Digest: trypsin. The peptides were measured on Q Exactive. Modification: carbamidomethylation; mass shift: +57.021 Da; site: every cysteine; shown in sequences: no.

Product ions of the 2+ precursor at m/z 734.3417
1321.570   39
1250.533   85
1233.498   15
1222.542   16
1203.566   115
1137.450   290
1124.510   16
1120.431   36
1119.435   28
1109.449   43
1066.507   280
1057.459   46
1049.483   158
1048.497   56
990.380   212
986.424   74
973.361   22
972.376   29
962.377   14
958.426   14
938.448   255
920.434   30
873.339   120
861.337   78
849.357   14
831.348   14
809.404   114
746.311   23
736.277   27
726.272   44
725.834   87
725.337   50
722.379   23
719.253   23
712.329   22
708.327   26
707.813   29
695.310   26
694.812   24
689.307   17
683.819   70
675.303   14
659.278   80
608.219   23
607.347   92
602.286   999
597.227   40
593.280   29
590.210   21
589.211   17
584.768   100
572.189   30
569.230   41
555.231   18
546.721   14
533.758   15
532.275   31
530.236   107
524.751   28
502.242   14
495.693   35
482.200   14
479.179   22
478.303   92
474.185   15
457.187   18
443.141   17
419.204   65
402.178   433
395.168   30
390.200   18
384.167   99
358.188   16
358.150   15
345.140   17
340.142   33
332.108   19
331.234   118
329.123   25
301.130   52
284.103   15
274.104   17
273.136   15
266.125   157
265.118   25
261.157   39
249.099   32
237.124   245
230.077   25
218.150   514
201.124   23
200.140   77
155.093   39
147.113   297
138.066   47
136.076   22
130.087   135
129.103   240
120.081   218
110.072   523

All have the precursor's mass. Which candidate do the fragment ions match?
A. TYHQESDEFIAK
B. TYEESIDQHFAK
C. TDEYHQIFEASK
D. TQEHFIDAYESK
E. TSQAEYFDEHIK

Result: A, TYHQESDEFIAK.

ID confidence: confident
Peak labels: imm. H = 110.072, imm. F = 120.081, y1-H2O+ = 129.103, y1-NH3+ = 130.087, imm. Y = 136.076, y1+ = 147.113, y2-H2O+ = 200.140, y2-NH3+ = 201.124, y2+ = 218.150, a2+ = 237.124, int FI = 261.157, b2+ = 265.118, int HQ = 266.125, int YH-CO = 273.136, int YH = 301.130, y3+ = 331.234, int ESD = 332.108, int QES = 345.140, b3-H2O+ = 384.167, int EFI = 390.200, int HQE = 395.168, b3+ = 402.178, y4+ = 478.303, int SDEF = 479.179, int HQES = 482.200, b8++ = 495.693, a4+ = 502.242, y9-H2O++ = 524.751, b4+ = 530.236, y9++ = 533.758, b9++ = 569.230, y10-H2O++ = 593.280, y10++ = 602.286, y5+ = 607.347, b5+ = 659.278, y11-NH3++ = 675.303, y11++ = 683.819, y6+ = 722.379, parent-H2O++ = 725.337, parent-NH3++ = 725.834, b6+ = 746.311, y7+ = 809.404, b7+ = 861.337, y8-H2O+ = 920.434, y8+ = 938.448, a8+ = 962.377, b8-H2O+ = 972.376, b8-NH3+ = 973.361, b8+ = 990.380, y9-H2O+ = 1048.497, y9-NH3+ = 1049.483, y9+ = 1066.507, a9+ = 1109.449, b9-H2O+ = 1119.435, b9-NH3+ = 1120.431, b9+ = 1137.450, y10+ = 1203.566, a10+ = 1222.542, b10-NH3+ = 1233.498, b10+ = 1250.533, b11+ = 1321.570